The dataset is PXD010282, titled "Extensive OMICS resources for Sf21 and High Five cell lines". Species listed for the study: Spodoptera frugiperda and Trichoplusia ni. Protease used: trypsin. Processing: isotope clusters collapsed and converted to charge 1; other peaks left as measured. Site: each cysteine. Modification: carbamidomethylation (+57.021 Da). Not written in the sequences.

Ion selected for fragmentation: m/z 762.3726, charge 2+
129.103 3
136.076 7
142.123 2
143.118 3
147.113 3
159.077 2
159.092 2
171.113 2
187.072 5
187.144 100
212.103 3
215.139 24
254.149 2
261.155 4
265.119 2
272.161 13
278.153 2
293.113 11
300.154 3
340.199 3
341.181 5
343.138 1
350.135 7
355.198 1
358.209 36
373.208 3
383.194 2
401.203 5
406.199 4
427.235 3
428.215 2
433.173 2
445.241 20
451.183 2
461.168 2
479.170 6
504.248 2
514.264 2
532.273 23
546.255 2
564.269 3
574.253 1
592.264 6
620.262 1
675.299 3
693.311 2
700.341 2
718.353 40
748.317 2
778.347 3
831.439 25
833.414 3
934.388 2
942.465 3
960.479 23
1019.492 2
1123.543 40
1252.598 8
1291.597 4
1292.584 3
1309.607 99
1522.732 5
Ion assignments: 147.113 y1 | 261.155 y2 | 358.209 y3 | 445.241 y4 | 532.273 y5 | 718.353 y6 | 831.439 y7 | 960.479 y8 | 1123.543 y9 | 1309.607 y11 | 215.139 b2 | 272.161 b3 | 401.203 b4 | 564.269 b5 | 693.311 b6 | 129.103 y1-H2O | 340.199 y3-H2O | 341.181 y3-NH3 | 427.235 y4-H2O | 428.215 y4-NH3 | 514.264 y5-H2O | 700.341 y6-H2O | 942.465 y8-H2O | 1291.597 y11-H2O | 1292.584 y11-NH3 | 254.149 b3-H2O | 383.194 b4-H2O | 546.255 b5-H2O | 675.299 b6-H2O | 187.144 a2 | 373.208 a4 | 143.118 int. LG-CO | 159.077 int. GE-CO | 171.113 int. LG | 187.072 int. GE | 212.103 int. PN | 265.119 int. EY-CO | 293.113 int. EY | 300.154 int. LGE | 350.135 int. GEY | 406.199 int. YEI | 136.076 imm. Y | 159.092 imm. W
What it could be: {"TLGEYEIWSSPNK": "99%"}
Theoretical neutral mass: 1522.7304 Da; Matched intensity: 91%; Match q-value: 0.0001; Protein: 2-aminoethanethiol dioxygenase (LOC113495500, A0A7E5VP18); Protein positions: 95-107; Organism: Trichoplusia ni; Order taken from the database: T1-L2